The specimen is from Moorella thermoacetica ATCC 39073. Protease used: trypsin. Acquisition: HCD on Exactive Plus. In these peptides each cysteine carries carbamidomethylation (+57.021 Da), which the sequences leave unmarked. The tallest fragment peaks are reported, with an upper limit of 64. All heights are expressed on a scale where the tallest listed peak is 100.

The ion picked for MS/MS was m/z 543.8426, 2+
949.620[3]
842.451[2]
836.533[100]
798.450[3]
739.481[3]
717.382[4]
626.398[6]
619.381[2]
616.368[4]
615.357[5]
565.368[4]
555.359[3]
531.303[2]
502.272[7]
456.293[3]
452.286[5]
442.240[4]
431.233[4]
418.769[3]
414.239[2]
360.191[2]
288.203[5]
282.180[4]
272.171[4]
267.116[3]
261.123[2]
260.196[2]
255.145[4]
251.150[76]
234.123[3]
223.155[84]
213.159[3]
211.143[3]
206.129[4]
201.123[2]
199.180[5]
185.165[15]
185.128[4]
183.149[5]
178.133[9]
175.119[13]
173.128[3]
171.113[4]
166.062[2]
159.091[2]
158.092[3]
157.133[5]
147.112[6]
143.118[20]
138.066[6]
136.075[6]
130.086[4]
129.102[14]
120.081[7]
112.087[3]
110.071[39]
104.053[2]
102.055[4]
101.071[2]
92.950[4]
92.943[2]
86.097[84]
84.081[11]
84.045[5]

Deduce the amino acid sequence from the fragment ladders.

The precursor at m/z 543.8426, charge 2+, has a neutral mass of 1085.671 Da.

y ladder from the C-terminus, baseline water + proton = 19.018:
y1 175.119: +156.101 = R
y2 272.171: +97.052 = P
y4 456.293: +184.122 = a gap consistent with A + L/I
y5 555.359: +99.066 = V
y6 626.398: +71.039 = A
y7 739.481: +113.083 = L/I
y8 836.533: +97.052 = P
y9 949.620: +113.087 = L/I
What remains between the final y ion and the whole peptide (MH+)? 137.06 = H

The steps fix HLPLAV(184.122 Da)PR, where a mass stands for residues that they leave open. Leu and Ile weigh the same, so both are written L.

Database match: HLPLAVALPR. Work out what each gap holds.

184.122: AL, 184.121 by calculation
Peptide mass: 1085.671 Da (calculated).

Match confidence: near certain, 99%
Matched peaks: 175.119 -> y1, 272.171 -> y2, 456.293 -> y4, 555.359 -> y5, 626.398 -> y6, 739.481 -> y7, 836.533 -> y8, 418.769 -> y8^2, 949.620 -> y9, 251.150 -> b2, 158.092 -> y1-17, 255.145 -> y2-17, 223.155 -> a2, 143.118 -> int. AV-28, 157.133 -> int. LA-28, 171.113 -> int. AV, 183.149 -> int. LP-28, 185.128 -> int. LA, 211.143 -> int. LP, 282.180 -> int. PLA, 452.286 -> int. PLAVA, 565.368 -> int. PLAVAL, 86.097 -> immonium L/I, 110.071 -> immonium H, 112.087 -> immonium R-17